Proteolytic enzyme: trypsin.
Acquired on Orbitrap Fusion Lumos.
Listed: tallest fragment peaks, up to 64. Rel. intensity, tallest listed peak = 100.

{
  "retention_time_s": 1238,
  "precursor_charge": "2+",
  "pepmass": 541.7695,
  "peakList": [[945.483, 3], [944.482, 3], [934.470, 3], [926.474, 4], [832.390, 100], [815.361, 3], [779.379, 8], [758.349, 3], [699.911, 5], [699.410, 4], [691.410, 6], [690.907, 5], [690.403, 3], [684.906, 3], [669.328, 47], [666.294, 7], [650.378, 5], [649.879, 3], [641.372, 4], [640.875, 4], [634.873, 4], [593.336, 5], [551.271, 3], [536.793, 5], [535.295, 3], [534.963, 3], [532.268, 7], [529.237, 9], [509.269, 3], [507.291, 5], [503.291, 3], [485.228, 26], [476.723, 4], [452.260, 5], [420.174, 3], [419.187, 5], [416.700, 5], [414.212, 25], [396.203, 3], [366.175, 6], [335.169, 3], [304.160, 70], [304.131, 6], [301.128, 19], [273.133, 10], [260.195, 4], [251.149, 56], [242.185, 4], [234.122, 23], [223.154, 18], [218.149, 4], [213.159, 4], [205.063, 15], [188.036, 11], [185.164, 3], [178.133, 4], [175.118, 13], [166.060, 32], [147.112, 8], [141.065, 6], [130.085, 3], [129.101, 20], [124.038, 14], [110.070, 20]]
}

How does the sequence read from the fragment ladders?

The neutral mass is 1081.524 Da for the 2+ precursor at m/z 541.7695.

y ions: C-terminus first, starting mass water plus a proton (19.018):
y1 175.118: +156.100 = R
y2 304.160: +129.042 = E
y3 419.187: +115.027 = D
y4 532.268: +113.081 = L/I
y5 669.328: +137.060 = H
y6 832.390: +163.062 = Y
Final y -> MH+: 250.14 = a gap, perhaps H + L/I

Take a proton (1.007) as the start and read the b series from the N-terminus:
b2 251.149: +250.142 = a gap, perhaps H + L/I
b3 414.212: +163.063 = Y
b4 551.271: +137.059 = H
b6 779.379: +228.108 = a gap, perhaps D + L/I, or E + V, or M + P
Between the last b ion and the whole peptide (MH+ - H2O): 285.14 = a gap, perhaps E + R, or V + W

Putting the steps together: [250.142]YHLDER. This is not a full sequence. Leu and Ile weigh the same, so both are written L.

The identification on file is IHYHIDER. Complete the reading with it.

- IH: calculated 250.143, observed 250.142
The peptide's calculated mass is 1081.530 Da.

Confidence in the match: very strong
Matched peaks: 832.390: y6 | 304.160: y2 | 251.149: b2 | 669.328: y5 | 485.228: y7++ | 414.212: b3 | 110.070: Imm-H | 301.128: internal HY | 223.154: a2 | 175.118: y1 | 273.133: internal HY-CO | 529.237: internal YHID | 779.379: b6 | 532.268: y4 | 366.175: internal HID | 416.700: y6++ | 419.187: y3 | 335.169: y5++ | 815.361: y6-NH3 | 551.271: b4 | 396.203: b3-H2O